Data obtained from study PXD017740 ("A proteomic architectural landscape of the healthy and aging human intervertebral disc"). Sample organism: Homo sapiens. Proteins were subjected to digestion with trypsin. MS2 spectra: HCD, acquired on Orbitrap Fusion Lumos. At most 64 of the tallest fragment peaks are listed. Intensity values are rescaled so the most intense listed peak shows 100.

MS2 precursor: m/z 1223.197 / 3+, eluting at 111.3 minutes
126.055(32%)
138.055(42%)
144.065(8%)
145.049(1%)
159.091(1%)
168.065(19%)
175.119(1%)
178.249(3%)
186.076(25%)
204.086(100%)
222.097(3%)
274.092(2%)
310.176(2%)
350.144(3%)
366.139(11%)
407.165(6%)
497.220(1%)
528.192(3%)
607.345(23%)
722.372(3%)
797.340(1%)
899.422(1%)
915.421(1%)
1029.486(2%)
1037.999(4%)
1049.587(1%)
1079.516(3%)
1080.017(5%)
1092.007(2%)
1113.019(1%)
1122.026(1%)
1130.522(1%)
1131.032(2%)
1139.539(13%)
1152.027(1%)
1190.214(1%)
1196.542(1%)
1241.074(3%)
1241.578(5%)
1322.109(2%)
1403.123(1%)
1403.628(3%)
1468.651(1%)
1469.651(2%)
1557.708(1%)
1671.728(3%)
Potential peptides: {"YFWYHNDTLLDPSLYK with an N-glycan of about 1591 Da, composition not settled, taking the precursor as the M+2 isotope peak": "90%"}
Observed mass: 3666.569 Da
Fragment assignments: HexNAc fragment oxonium = 138.055, HexNAc fragment oxonium = 144.065, Imm-W = 159.091, HexNAc-2H2O oxonium = 168.065, HexNAc-H2O oxonium = 186.076, HexNAc oxonium = 204.086, y2 = 310.176, HexHexNAc oxonium = 366.139, b3 = 497.220, Hex2HexNAc oxonium = 528.192, y5 = 607.345, y6 = 722.372, b5 = 797.340, Y0++ = 1037.999, y9 = 1049.587, Y1++ = 1139.539, Y2++ = 1241.074, Y2++ isotope = 1241.578, Y3++ = 1322.109, Y4++ = 1403.123, Y4++ isotope = 1403.628, b11 = 1468.651, b11 isotope = 1469.651